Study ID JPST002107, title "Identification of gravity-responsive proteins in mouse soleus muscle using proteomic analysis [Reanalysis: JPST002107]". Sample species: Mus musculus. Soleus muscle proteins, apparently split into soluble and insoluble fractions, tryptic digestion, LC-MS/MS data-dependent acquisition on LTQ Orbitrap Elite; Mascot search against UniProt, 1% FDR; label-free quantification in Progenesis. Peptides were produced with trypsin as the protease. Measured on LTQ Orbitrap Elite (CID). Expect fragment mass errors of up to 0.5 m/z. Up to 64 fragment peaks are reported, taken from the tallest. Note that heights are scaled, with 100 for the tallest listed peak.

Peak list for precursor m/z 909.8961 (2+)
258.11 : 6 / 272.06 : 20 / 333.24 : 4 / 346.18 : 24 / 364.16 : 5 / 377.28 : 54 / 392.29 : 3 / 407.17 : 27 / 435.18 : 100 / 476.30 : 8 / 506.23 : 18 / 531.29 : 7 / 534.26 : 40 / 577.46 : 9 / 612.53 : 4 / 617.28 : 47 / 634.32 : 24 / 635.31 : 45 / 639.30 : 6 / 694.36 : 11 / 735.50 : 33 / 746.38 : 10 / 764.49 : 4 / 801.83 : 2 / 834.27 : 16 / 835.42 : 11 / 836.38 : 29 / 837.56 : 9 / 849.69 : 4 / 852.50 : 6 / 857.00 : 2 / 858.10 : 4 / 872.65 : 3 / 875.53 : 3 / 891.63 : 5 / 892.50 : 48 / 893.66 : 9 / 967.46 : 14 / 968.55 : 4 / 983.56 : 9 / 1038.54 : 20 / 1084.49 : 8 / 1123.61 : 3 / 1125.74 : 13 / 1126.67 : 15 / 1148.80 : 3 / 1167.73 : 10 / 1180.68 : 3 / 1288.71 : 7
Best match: [Carbamidomethyl]-ADSAEYSAMTTGGQSSAK
ID confidence: 55%
Close rivals: ADSAE[Carbamidomethyl]YSAMTTGGQSSAK [10%]; AD[Carbamidomethyl]SAEYSAMTTGGQSSAK [5%]; anything else [30%]
The site of the modification is ambiguous.
What each peak is (first sequence):
y4+ 392.29
b5+ 531.29
y6+ 577.46
y7-NH3+ 617.28
y7+ 634.32
b6+ 694.36
y8+ 735.50
b8-H2O+ 834.27
b8-H2O+ isotope 835.42
y9+ 836.38
y9+ isotope 837.56
b8+ 852.50
y10+ 967.46
y10+ isotope 968.55
b9+ 983.56
y11+ 1038.54
b10+ 1084.49
y12+ 1125.74
b11-H2O+ 1167.73
y13+ 1288.71